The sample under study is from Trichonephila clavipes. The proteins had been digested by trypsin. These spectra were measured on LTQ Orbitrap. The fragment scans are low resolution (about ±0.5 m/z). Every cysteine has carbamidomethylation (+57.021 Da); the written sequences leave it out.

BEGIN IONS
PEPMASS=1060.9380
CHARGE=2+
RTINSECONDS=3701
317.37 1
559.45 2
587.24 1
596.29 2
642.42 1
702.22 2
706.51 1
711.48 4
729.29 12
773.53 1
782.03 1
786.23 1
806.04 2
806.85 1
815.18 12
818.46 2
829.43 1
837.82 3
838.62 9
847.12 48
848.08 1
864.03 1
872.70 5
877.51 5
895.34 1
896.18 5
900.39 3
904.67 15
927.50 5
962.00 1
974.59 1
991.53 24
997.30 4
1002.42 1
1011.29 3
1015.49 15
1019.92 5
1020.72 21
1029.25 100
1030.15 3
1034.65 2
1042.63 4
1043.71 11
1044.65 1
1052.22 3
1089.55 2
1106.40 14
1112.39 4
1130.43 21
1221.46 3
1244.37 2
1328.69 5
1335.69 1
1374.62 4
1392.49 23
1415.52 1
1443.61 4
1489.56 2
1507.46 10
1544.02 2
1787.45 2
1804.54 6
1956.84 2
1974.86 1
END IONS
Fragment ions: y5 = 559.45; b6-18 = 596.29; b7-18 = 711.48; b7 = 729.29; b16(2+) or y16-17(2+) = 838.62; y16(2+) = 847.12; y8 = 877.51; b9 = 900.39; y17(2+) = 904.67; y9 = 991.53; b10-18 = 997.30; b10 = 1015.49; prec-18(2+) = 1052.22; y10 = 1106.40; b11-18 = 1112.39; b11 = 1130.43; y11 = 1221.46; b12 = 1244.37; y13-18 = 1374.62; y13 = 1392.49; b14 = 1415.52; y14-18 = 1489.56; y14 = 1507.46; b17-17 = 1787.45; b17 = 1804.54; b19 = 1974.86
Possible sequences:
1) [Gln->pyro-Glu]-QSDDGKDGNDDNGNM[Oxidation]LEGLK: near certain
Monoisotopic mass: 2119.8600 Da
Precursor error: +0.7 ppm
Matched intensity: 52%
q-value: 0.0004
Protein: Spider silk-constituting element SpiCE-NMi1 (SpiCE-NMi1, A0A8X6WI55)
Residues: 645-664
Species: Trichonephila clavipes
Order not fixed by the main ion series: Q1-D3, G5-K6, G8-N9, G13-N14, L16-E17, G18-L19